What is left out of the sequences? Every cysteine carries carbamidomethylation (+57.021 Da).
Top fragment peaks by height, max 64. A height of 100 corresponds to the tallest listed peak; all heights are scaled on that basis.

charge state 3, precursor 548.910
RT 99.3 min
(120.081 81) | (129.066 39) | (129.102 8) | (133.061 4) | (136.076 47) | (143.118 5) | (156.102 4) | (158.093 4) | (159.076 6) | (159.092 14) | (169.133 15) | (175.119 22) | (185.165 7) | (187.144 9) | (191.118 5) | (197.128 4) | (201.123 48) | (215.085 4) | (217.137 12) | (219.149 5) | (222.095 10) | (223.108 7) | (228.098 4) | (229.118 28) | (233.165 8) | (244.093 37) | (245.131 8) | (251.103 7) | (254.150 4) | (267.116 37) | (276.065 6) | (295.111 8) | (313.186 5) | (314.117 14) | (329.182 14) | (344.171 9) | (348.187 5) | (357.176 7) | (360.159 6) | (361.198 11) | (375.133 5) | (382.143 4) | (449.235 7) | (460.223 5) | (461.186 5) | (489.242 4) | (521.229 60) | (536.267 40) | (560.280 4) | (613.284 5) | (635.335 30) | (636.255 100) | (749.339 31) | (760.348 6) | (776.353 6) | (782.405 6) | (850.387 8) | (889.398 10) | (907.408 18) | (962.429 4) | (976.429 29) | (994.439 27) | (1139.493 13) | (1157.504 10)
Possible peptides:
1) GADIMYSGTIDCWR, 99%
Modified residues: only the fixed ones
Formula: C70H105N19O23S2
Monoisotopic mass: 1643.7072 Da
Bonds covered: 12 of 13
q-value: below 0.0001
Protein match: ADP/ATP translocase (si:dkey-251i10.1, A0A8P4FVG4)
Protein positions: 248-261
Precursor neutral mass: 1643.708 Da
Residues the ladder does not order: G1-A2
Interpreted peaks: 129.066 = b2; 136.076 = imm(Y); 158.093 = y1-17; 159.076 = internal GT; 159.092 = imm(W); 175.119 = y1; 201.123 = internal DI-28; 217.137 = internal IM-28; 223.108 = internal YS-28; 229.118 = internal DI; 244.093 = b3; 245.131 = internal IM; 251.103 = internal YS; 267.116 = internal MY-28; 276.065 = internal DC; 295.111 = internal MY; 329.182 = a4; 344.171 = y2-17; 357.176 = b4; 360.159 = internal DIM; 361.198 = y2; 382.143 = internal MYS; 521.229 = y3; 636.255 = y4; 749.339 = y5; 850.387 = y6; 889.398 = y7-18; 907.408 = y7; 976.429 = y8-18; 994.439 = y8; 1139.493 = y9-18; 1157.504 = y9

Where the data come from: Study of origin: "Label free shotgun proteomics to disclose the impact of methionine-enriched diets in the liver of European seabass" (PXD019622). In terms of species, the sample is from Dicentrarchus labrax. Recorded for this sample: material: liver; time: 85 days of feeding. The digestion used trypsin. Instrument used: Q Exactive.